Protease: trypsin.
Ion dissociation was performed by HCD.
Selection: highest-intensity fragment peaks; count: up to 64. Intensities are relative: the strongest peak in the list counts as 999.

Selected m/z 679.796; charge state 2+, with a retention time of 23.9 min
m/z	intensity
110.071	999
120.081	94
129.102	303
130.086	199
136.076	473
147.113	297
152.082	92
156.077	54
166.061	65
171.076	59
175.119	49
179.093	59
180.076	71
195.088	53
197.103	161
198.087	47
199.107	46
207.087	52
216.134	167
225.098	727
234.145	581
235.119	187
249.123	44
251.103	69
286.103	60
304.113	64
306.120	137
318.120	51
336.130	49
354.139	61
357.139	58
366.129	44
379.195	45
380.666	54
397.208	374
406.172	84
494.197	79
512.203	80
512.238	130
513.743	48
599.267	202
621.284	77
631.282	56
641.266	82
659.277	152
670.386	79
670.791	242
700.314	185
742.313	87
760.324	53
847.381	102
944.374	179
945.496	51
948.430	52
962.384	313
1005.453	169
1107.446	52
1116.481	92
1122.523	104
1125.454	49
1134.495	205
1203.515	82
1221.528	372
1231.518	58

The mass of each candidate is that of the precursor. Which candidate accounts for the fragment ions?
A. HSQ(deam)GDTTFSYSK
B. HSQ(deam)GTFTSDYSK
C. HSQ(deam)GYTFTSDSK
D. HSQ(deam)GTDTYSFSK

B fits best. Looking at matched b and y ions, we get 11 for A, 18 for B, 9 for C and 11 for D.

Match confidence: 99%
Identified fragments:
110.071  imm H
120.081  imm F
129.102  y1-H2O
130.086  y1-NH3
136.076  imm Y
147.113  y1
197.103  a2
207.087  b2-H2O
216.134  y2-H2O
225.098  b2
234.145  y2
249.123  internal TF
251.103  internal YS
286.103  internal TSD-H2O
304.113  internal TSD
336.130  b3-H2O
354.139  b3
366.129  internal SDY
379.195  y3-H2O
380.666  b7^2
397.208  y3
494.197  b5-H2O
512.238  y4
599.267  y5
631.282  a6
641.266  b6-H2O
659.277  b6
670.791  prec-H2O^2
700.314  y6
742.313  b7-H2O
760.324  b7
847.381  y7
944.374  b9-H2O
948.430  y8
962.384  b9
1005.453  y9
1107.446  b10-H2O
1116.481  y10-H2O
1125.454  b10
1134.495  y10
1203.515  y11-H2O
1221.528  y11